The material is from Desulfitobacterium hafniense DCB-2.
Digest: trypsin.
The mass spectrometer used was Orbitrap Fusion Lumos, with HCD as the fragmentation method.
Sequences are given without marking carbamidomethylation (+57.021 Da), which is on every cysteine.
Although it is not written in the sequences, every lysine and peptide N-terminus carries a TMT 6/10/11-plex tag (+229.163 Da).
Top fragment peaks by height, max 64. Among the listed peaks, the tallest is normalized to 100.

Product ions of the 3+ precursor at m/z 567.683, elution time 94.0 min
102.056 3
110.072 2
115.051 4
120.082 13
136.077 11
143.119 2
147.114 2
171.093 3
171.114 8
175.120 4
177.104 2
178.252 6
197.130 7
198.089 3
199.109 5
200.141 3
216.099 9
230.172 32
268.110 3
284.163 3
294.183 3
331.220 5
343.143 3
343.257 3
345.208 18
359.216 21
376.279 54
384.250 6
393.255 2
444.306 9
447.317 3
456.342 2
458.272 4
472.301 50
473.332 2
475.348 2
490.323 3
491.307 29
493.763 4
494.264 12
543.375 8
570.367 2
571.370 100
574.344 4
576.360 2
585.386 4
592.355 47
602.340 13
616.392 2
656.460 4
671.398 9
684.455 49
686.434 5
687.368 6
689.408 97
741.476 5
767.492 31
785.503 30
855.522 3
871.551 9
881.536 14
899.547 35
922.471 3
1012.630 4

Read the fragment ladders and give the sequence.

Neutral precursor mass: 1700.027 Da, from m/z 567.683 at charge 3+.

y fragments, read from the C-terminus, starting with one water and one proton (19.018):
y1 376.279: +357.261 = K(+229.16)
y2 491.307: +115.028 = D
y3 592.355: +101.048 = T
y4 689.408: +97.053 = P
Taking the last y ion from MH+ leaves 1011.63 = an unassigned stretch

Stepping through the b ions from the N-terminus, beginning from a proton (1.007):
b1 359.216: +358.209 = E with the terminal +229.16
b2 472.301: +113.085 = L/I
b3 571.370: +99.069 = V
b4 684.455: +113.085 = L/I
b5 785.503: +101.048 = T
b6 899.547: +114.044 = N
b7 1012.630: +113.083 = L/I

Record: peptide EIVITNLPTDK, matched; mass 1700.013 Da, calculated. Note that the steps do not separate L from I.

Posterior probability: 0.99
Peak labels: 102.056 (immonium E), 171.114 (internal-PT-CO), 198.089 (internal-TN-H2O), 199.109 (internal-PT), 216.099 (internal-TN), 230.172 (whole tag), 331.220 (a1+), 345.208 (y4++), 359.216 (b1+), 376.279 (y1+), 444.306 (a2+), 472.301 (b2+), 491.307 (y2+), 543.375 (a3+), 571.370 (b3+), 574.344 (y3-H2O+), 592.355 (y3+), 656.460 (a4+), 671.398 (y4-H2O+), 684.455 (b4+), 689.408 (y4+), 767.492 (b5-H2O+), 785.503 (b5+), 871.551 (a6+), 881.536 (b6-H2O+), 899.547 (b6+), 1012.630 (b7+)